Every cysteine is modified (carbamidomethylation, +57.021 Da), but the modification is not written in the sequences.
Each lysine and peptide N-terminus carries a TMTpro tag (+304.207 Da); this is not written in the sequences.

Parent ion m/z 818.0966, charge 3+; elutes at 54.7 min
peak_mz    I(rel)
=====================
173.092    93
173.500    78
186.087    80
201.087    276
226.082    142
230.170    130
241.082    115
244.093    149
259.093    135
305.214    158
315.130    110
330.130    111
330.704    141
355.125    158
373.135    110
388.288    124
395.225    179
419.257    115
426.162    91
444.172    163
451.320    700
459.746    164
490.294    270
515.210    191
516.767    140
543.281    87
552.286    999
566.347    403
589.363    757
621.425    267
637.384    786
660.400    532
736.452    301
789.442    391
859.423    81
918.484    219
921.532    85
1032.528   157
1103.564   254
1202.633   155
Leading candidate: NAVAEENAVAEENAVADK
Confidence: firm
Mods: only the fixed ones
Molecular formula: C91[13C]14H172N24[15N]4O38
Calculated mass: 2451.2738 Da
Precursor mass error: -2.4 ppm
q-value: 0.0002
Measured neutral mass: 2451.268 Da
Order not shown by the fragments: A10-E12, N13-A14
What each peak is: y3 = 637.384, b3 = 589.363, y1 = 451.320, b4 = 660.400, y2 = 566.347, b5 = 789.442, y4 = 736.452, internal AE = 201.087, b2 = 490.294, b8 = 1103.564, b6 = 918.484, internal AEEN = 444.172, cleaved tag = 305.214, internal EEN-H2O = 355.125, b7 = 1032.528, b9 = 1202.633, internal EN = 244.093, internal EN-H2O = 226.082, internal EE = 259.093, b1 = 419.257, internal EE-H2O = 241.082, internal AEE = 330.130, internal ENA = 315.130, internal EEN = 373.135, internal AE-CO = 173.092, y6 = 921.532, internal NA = 186.087

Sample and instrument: The sample was taken from Rattus norvegicus. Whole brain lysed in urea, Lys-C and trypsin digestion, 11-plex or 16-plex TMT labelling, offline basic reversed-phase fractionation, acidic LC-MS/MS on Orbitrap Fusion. The sample: material: whole brain. Proteolysis: trypsin. Instrument: Orbitrap Fusion (fragmentation by HCD).